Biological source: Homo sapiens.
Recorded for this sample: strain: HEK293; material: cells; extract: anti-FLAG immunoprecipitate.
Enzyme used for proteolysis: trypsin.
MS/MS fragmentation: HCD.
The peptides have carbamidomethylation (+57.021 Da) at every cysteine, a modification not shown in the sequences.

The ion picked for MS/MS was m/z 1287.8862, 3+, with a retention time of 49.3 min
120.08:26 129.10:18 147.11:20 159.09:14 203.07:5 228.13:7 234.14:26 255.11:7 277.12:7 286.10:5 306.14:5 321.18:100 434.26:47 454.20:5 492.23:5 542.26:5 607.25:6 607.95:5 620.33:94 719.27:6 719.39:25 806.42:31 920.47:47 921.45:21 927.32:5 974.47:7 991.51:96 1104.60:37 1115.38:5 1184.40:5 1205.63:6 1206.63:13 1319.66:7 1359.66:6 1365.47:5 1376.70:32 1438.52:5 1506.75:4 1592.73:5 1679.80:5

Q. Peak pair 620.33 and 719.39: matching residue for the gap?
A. The separation is 99.06, consistent with valine (V) at residue mass 99.07.

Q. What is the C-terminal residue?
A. The residue is lysine (K).

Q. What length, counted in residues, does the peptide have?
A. A total of 35 residues.

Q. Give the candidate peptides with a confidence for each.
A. {"TGFWDCCSTSYAQNLDFESSEGNTIANSVGEISSK": 0.99}

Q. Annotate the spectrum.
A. 120.08 imm F, 129.10 y1-H2O, 147.11 y1, 159.09 imm W, 228.13 int(NL), 234.14 y2, 277.12 int(FE), 306.14 b3, 321.18 y3, 434.26 y4, 492.23 b4, 607.25 b5, 620.33 y6, 719.39 y7, 806.42 y8, 920.47 y9, 927.32 b7, 974.47 y10-NH3, 991.51 y10, 1104.60 y11, 1115.38 b9, 1184.40 b10-H2O, 1205.63 y12, 1319.66 y13, 1359.66 y14-NH3, 1365.47 b11, 1376.70 y14, 1679.80 y17